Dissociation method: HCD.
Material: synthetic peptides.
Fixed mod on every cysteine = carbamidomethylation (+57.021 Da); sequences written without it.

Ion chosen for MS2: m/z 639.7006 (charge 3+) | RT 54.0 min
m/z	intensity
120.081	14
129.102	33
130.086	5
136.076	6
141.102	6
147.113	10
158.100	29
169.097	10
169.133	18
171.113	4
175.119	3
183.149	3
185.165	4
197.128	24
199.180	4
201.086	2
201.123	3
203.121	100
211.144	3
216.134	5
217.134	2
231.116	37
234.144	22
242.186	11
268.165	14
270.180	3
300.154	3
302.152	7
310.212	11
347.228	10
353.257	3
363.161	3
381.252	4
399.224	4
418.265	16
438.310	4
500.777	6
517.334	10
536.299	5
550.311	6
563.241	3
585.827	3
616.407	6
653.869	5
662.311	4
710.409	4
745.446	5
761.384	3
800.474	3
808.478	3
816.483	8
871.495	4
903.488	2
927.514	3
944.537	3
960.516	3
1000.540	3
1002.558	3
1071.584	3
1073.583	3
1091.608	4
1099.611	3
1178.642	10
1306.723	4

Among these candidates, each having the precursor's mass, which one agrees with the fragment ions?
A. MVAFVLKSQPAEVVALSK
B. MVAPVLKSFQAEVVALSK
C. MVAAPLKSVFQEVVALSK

Answer: B

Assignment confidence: 99%
Matched peaks: [(120.081, "F immonium"), (129.102, "y1-H2O"), (130.086, "y1-NH3"), (141.102, "int. AP-CO"), (147.113, "y1"), (169.097, "int. AP"), (169.133, "int. PV-CO"), (171.113, "int. VA"), (197.128, "int. PV"), (201.086, "int. AE"), (201.123, "y4-NH3^2+"), (203.121, "a2"), (216.134, "y2-H2O"), (231.116, "b2"), (234.144, "y2"), (242.186, "int. LK"), (268.165, "int. VAP"), (270.180, "int. VVA"), (300.154, "int. AEV"), (302.152, "b3"), (310.212, "int. PVL"), (347.228, "y3"), (381.252, "int. APVL"), (399.224, "int. AEVV"), (418.265, "y4"), (438.310, "int. PVLK"), (517.334, "y5"), (616.407, "y6"), (653.869, "y12^2+"), (710.409, "y13^2+"), (745.446, "y7"), (808.478, "y15^2+"), (816.483, "y8"), (927.514, "y9-NH3"), (944.537, "y9"), (1091.608, "y10"), (1178.642, "y11"), (1306.723, "y12")]